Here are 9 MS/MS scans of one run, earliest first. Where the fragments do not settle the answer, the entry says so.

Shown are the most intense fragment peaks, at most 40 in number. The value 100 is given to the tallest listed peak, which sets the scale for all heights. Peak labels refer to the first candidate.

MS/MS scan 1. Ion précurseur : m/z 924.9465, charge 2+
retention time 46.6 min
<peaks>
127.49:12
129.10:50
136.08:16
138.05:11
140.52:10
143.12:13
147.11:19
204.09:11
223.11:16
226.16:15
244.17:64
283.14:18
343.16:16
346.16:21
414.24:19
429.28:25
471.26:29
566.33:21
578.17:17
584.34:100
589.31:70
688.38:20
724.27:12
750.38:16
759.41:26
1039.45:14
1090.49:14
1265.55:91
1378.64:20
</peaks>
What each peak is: {"147.11": "y1", "244.17": "y2", "429.28": "y4", "589.31": "y5", "688.38": "y6", "759.41": "y7", "1265.55": "y11", "1378.64": "y12", "343.16": "b4", "471.26": "b5", "584.34": "b6", "129.10": "y1-H2O", "226.16": "y2-H2O", "566.33": "b6-H2O", "143.12": "a2", "346.16": "internal C[Carbamidomethyl]GK", "414.24": "internal GDKL"}
Candidates: {"AVGDKLPEC[Trioxidation]EAVC[Carbamidomethyl]GKPK": "85%"}
Elemental formula: C76H129N21O28S2 | Measured neutral mass: 1847.878 Da

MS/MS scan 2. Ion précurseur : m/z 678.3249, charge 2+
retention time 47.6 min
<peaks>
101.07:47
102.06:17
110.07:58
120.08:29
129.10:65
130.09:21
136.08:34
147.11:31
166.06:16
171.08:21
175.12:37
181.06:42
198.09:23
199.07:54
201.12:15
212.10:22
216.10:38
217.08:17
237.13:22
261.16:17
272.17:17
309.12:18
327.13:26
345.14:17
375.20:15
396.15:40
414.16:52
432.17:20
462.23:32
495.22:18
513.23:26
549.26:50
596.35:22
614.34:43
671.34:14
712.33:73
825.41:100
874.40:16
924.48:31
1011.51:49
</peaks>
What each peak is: {"147.11": "y1", "261.16": "y2", "375.20": "y3", "462.23": "y4", "549.26": "y5", "712.33": "y6", "825.41": "y7", "924.48": "y8", "1011.51": "y9", "217.08": "b2", "345.14": "b3", "432.17": "b4", "129.10": "y1-H2O", "130.09": "y1-NH3", "199.07": "b2-H2O", "327.13": "b3-H2O", "414.16": "b4-H2O", "513.23": "b5-H2O", "102.06": "a1", "198.09": "internal SQ-H2O", "216.10": "internal SQ", "101.07": "immonium Q", "136.08": "immonium Y"}
Candidates: {"[Acetyl]-SSQSVLYSSNNK": "85%"}
Elemental formula: C56H90N16O23 | Source protein: Immunoglobulin kappa variable 4-1 (IGKV4-1, P06312) | Measured neutral mass: 1354.635 Da

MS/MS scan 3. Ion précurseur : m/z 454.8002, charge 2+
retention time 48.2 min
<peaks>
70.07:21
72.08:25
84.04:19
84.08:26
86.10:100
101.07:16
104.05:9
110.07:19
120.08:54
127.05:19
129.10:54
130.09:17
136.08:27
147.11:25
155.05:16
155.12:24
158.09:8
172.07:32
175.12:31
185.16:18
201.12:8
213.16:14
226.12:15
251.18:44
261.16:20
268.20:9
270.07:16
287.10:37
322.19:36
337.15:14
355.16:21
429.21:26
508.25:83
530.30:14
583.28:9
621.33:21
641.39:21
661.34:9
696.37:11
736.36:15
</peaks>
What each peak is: {"147.11": "y1", "261.16": "y2", "641.39": "y6", "268.20": "b2", "129.10": "y1-H2O", "130.09": "y1-NH3", "251.18": "b2-NH3", "70.07": "immonium P", "84.08": "immonium K-NH3", "86.10": "immonium L/I"}
Candidates: {"[Delta:H(2)C(2)]-LKGPLLNK": "35%"}
Measured neutral mass: 907.586 Da

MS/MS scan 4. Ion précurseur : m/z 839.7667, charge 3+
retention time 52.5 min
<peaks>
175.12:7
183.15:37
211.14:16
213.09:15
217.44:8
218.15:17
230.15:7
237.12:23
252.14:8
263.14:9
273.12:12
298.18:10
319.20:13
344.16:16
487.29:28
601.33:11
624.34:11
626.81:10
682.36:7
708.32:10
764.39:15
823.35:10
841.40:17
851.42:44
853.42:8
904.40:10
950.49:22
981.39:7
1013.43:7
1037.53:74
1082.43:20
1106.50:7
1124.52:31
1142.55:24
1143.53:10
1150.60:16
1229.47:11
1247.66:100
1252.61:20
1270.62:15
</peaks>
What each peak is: {"218.15": "y2", "319.20": "y3", "487.29": "y5", "601.33": "y6", "764.39": "y7", "851.42": "y8", "950.49": "y9", "1037.53": "y10", "1150.60": "y11", "1247.66": "y12", "624.34": "y12 2+", "1142.55": "b10", "1270.62": "b11", "213.09": "b2-H2O", "708.32": "b6-H2O", "823.35": "b7-H2O", "1124.52": "b10-H2O", "1252.61": "b11-H2O", "626.81": "b11-H2O 2+", "183.15": "internal PI-CO", "211.14": "internal PI", "230.15": "internal TK", "298.18": "internal PIS"}
Candidates: {"[Acetyl]-TSETKHDTSLKPISVSYNPATAK": "85%"}
Elemental formula: C109H177N29O39 | Source protein: Carbonic anhydrase 1 (CA1, P00915) | Measured neutral mass: 2516.278 Da

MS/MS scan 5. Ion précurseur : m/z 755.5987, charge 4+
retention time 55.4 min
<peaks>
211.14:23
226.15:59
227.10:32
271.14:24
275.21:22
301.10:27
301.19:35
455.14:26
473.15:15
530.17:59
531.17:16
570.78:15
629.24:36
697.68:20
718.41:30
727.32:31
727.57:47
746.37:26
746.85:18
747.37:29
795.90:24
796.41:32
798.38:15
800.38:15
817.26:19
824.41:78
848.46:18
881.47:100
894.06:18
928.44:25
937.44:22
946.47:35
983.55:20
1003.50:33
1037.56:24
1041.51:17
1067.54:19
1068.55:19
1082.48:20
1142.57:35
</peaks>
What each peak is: {"946.47": "y7", "1003.50": "y8", "570.78": "y9 2+", "824.41": "y14 2+", "894.06": "y23 3+", "727.32": "y25 4+", "211.14": "b2", "727.57": "y25 4+ M+1"}
Candidates: {"LPEC[Carbamidomethyl]EADDGC[Carbamidomethyl]PKPPEIAHGYVEH[Carbamidomethyl]SVR": "25%", "LPEC[Carbamidomethyl]EADDGC[Carbamidomethyl]PKPPEIAH[Carbamidomethyl]GYVEHSVR": "5%"}
The fragments leave the site open.
Measured neutral mass: 3018.366 Da

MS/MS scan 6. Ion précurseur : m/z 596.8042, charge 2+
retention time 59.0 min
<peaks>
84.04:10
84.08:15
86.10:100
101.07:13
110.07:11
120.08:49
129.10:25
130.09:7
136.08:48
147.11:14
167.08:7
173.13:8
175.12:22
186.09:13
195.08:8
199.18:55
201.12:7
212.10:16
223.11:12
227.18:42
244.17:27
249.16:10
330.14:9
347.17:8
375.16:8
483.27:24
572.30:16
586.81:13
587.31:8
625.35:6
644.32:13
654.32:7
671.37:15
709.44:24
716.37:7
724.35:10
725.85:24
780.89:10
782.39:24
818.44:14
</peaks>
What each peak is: {"147.11": "y1", "244.17": "y2", "572.30": "y5", "671.37": "y6", "818.44": "y7", "212.10": "b2", "375.16": "b3", "129.10": "y1-H2O", "130.09": "y1-NH3", "195.08": "b2-NH3", "347.17": "a3", "84.04": "immonium E-H2O", "84.08": "immonium K-NH3", "101.07": "immonium Q", "120.08": "immonium F", "136.08": "immonium Y"}
Candidates: {"[Delta:H(2)C(2)]-QGYFVEAQPK": "80%"}
Measured neutral mass: 1191.594 Da

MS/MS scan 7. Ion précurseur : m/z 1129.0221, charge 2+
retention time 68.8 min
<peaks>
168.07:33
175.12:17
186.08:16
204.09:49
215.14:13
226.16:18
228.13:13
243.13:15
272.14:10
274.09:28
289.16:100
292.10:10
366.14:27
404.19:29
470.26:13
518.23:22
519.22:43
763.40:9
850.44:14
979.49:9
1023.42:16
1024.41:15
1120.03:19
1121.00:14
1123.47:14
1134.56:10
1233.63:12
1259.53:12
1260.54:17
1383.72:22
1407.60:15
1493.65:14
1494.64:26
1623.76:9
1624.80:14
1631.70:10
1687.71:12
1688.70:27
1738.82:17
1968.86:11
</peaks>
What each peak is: {"175.12": "y1", "289.16": "y2", "404.19": "y3", "519.22": "y4", "1024.41": "y8", "1123.47": "y9", "1260.54": "y10", "1407.60": "y11", "1494.64": "y12", "1631.70": "y13", "1688.70": "y14", "243.13": "b2", "470.26": "b4", "763.40": "b7", "850.44": "b8", "1134.56": "b10", "1233.63": "b11", "1623.76": "b14", "1738.82": "b15", "1968.86": "b17", "272.14": "y2-NH3", "979.49": "b9-H2O", "215.14": "a2", "1120.03": "precursor-H2O 2+", "228.13": "internal IN"}
Candidates: {"EIINVGHSFHVNFEDN[Deamidated]DNR": "90%", "EIINVGHSFHVN[Deamidated]FEDNDNR": "5%"}
The fragments leave the site open.
Elemental formula: C97H141N29O34 | Source protein: Carbonic anhydrase 1 (CA1, P00915) | Measured neutral mass: 2256.030 Da

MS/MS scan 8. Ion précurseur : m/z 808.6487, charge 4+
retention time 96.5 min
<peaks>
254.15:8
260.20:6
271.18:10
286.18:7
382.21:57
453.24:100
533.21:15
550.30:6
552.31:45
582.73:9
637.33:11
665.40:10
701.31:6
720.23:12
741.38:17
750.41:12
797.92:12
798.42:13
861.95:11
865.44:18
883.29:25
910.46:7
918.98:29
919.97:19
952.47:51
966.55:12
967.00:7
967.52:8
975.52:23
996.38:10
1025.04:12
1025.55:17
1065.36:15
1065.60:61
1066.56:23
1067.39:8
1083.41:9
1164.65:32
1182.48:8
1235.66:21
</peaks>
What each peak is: {"1025.55": "y17 2+", "720.23": "b6", "883.29": "b7", "996.38": "b8", "1083.41": "b9", "1182.48": "b10", "952.47": "b24 3+", "967.52": "y16-NH3 2+", "286.18": "internal SVV"}
Candidates: {"M[Oxidation]PC[Carbamidomethyl]AEDYLSVVLNQLC[Carbamidomethyl]VLHEK[Trimethyl]TPVSDR": "30%"}
Measured neutral mass: 3230.566 Da

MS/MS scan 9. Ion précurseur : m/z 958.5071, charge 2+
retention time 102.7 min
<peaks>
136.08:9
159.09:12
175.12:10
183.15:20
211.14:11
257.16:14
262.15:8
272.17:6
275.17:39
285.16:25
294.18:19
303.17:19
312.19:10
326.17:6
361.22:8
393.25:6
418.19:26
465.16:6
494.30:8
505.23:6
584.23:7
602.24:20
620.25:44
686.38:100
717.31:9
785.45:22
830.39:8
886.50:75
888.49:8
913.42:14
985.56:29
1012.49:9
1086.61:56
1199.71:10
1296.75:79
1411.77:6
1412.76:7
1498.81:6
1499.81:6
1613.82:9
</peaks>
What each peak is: {"175.12": "y1", "262.15": "y2", "361.22": "y3", "686.38": "y6", "785.45": "y7", "886.50": "y8", "985.56": "y9", "1086.61": "y10", "1296.75": "y12", "1411.77": "y13", "1498.81": "y14", "1613.82": "y15", "303.17": "b2", "418.19": "b3", "505.23": "b4", "620.25": "b5", "717.31": "b6", "830.39": "b7", "285.16": "b2-H2O", "602.24": "b5-H2O", "913.42": "b8-H2O", "1012.49": "b9-H2O", "275.17": "a2", "183.15": "internal PI-CO", "211.14": "internal PI", "294.18": "internal PIT-H2O", "312.19": "internal PIT", "326.17": "internal DPI", "465.16": "internal FDSD", "1412.76": "y13 M+1", "1499.81": "y14 M+1"}
Candidates: {"[Acetyl]-LFDSDPITVTVPVEVSR": "85%"}
Elemental formula: C86H138N20O29 | Source protein: Clusterin (CLU, P10909) | Measured neutral mass: 1915.000 Da

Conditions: Sample origin: Homo sapiens. Wound fluid proteins separated by gel; gel regions excised, reduced, alkylated, in-gel trypsin digested; retention time peptide standards spiked; nano-LC with trap column, 90 min gradient; Q Exactive HF data-dependent acquisition, label-free. Sample conditions: material: wound fluid; clinical group: fingertip amputation wound; treatment: silicone finger cap. Proteins were proteolysed with trypsin. Instrument | Q Exactive HF.